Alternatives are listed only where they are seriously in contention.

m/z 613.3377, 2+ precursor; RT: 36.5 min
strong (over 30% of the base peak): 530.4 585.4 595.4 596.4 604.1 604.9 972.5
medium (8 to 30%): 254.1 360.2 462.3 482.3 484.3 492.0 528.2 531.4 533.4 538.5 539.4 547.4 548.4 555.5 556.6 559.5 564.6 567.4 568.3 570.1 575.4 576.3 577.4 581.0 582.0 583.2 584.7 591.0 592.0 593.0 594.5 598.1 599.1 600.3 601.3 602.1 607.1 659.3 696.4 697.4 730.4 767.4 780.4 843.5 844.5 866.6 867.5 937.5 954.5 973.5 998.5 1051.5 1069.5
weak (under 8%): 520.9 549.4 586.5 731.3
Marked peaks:
- y4, 360.2
- y6 +AV, 530.4
- y7 +E, 659.3
- y8 +A, 730.4
- y9 +L, 843.5
- y10 +E, 972.5
- b2 +PR, 254.1
- b5 +ELA, 567.4
- b6 +E, 696.4
- b7 +A, 767.4
- b8 +V, 866.6
- b9 +A, 937.5
- b11 +GG, 1051.5
- y10-H2O, 954.5
- p-H2O++, 604.1
- y6 iso1, 531.4
- b6 iso1, 697.4
- y8 iso1, 731.3
- y9 iso1, 844.5
- b8 iso1, 867.5
- y10 iso1, 973.5
Top hit: PRELAEAVAGGR
ID confidence: confident
Modified residues: none; Monoisotopic mass: 1224.6575 Da; Backbone bonds with an ion: 9 of 11; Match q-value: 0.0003; Precursor neutral mass: 1224.661 Da; Peptide ends: one end was not made by the enzyme; Order taken from the database: P1-R2

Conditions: Conditions of this sample: run type: standard; material: synthetic tryptic peptide pool. Recorded with CID fragmentation (instrument: Orbitrap Fusion ETD). The fragment scans are low resolution (about ±0.5 m/z). Sample: chemically synthesised peptides.